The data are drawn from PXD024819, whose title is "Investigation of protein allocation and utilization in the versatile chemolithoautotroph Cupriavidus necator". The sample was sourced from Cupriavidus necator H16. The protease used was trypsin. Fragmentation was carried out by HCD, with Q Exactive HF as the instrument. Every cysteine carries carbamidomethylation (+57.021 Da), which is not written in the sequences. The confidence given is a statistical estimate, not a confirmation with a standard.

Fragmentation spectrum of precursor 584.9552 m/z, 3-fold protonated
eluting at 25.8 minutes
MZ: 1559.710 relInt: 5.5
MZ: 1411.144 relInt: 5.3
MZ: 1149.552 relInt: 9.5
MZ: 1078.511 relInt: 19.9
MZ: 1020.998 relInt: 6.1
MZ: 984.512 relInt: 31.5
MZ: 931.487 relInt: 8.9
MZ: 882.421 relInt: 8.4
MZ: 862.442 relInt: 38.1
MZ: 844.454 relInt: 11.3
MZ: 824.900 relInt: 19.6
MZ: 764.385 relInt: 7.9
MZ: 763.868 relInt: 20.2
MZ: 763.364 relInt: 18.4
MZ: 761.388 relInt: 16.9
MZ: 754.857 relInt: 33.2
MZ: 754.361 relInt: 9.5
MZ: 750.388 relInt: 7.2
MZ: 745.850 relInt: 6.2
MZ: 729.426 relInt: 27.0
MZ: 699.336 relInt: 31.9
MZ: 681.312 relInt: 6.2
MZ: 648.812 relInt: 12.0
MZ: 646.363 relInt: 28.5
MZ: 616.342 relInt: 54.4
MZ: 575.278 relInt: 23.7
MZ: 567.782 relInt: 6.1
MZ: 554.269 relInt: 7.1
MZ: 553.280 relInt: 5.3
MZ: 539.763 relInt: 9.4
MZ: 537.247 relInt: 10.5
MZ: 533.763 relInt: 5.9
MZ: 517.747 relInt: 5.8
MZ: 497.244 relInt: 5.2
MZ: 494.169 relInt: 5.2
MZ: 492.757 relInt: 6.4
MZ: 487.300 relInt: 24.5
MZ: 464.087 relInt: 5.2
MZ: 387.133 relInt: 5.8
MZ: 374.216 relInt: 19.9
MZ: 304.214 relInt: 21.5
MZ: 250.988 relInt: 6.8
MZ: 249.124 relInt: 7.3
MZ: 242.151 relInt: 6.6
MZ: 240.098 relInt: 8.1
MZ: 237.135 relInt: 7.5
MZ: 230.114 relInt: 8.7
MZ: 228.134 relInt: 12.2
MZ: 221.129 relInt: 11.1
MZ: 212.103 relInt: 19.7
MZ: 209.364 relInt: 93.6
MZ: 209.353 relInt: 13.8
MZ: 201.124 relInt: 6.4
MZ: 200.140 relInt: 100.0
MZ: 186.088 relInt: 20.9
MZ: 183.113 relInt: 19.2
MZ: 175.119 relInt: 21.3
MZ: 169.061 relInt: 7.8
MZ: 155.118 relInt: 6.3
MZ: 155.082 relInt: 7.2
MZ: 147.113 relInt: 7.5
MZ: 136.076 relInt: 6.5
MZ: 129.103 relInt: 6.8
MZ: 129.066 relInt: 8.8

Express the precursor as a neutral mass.
(m/z − 1.00728) × 3 = 1751.844 Da.

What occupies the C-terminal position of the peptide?
That is lysine (K).

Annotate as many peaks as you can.
147.113 [y1+ +K] | 646.363 [y7+] | 761.388 [y8+ +D] | 862.442 [y9+ +T] | 1078.511 [y11+ +SE] | 539.763 [y11++] | 1149.552 [y12+ +A] | 575.278 [y12++] | 648.812 [y13++ +F] | 699.336 [y14++ +T] | 763.364 [y15++ +Q] | 228.134 [b2+ +NL] | 129.103 [y1-H2O+] | 754.361 [y15-H2O++] | 754.857 [y15-NH3++] | 200.140 [a2+] | 212.103 [internal GTA-H2O] | 230.114 [internal GTA] | 763.868 [y15++ isotope]

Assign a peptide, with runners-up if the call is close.
NLQTFASETDGGTAGRK (99%)